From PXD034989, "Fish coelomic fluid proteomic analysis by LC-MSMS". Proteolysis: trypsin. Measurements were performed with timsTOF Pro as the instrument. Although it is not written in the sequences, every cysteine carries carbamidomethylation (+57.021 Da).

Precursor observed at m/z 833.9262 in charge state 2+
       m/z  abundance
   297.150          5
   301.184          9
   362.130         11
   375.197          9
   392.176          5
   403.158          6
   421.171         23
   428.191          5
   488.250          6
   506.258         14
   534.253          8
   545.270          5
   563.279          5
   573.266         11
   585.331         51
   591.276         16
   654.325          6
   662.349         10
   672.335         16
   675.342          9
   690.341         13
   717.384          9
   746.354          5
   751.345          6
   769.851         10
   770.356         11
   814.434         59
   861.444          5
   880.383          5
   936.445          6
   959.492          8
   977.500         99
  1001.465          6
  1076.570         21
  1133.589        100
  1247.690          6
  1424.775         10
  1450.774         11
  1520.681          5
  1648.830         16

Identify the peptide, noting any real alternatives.
#1 SEFGLGVYTQPIEAR, 99%

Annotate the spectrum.
375.197 -> y3 | 403.158 -> b4-18 | 421.171 -> b4 | 506.258 -> a5 | 534.253 -> b5 | 563.279 -> a6 | 573.266 -> b6-18 | 585.331 -> y5 | 591.276 -> b6 | 662.349 -> a7 | 672.335 -> b7-18 | 690.341 -> b7 | 814.434 -> y7 | 936.445 -> b9-18 | 959.492 -> y8-18 | 977.500 -> y8 | 1076.570 -> y9 | 1133.589 -> y10 | 1450.774 -> y13

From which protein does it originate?
Receptor-type tyrosine-protein phosphatase F (A0A8K9UFN4, Oncorhynchus mykiss), residues 574 to 588 (other genes whose proteins hold it: 7).

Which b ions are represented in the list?
b4, b5, b6 and b7.

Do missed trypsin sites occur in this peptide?
Missed sites: 0.

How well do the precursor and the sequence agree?
Theory gives m/z 833.9254; the error is then +1.0 ppm.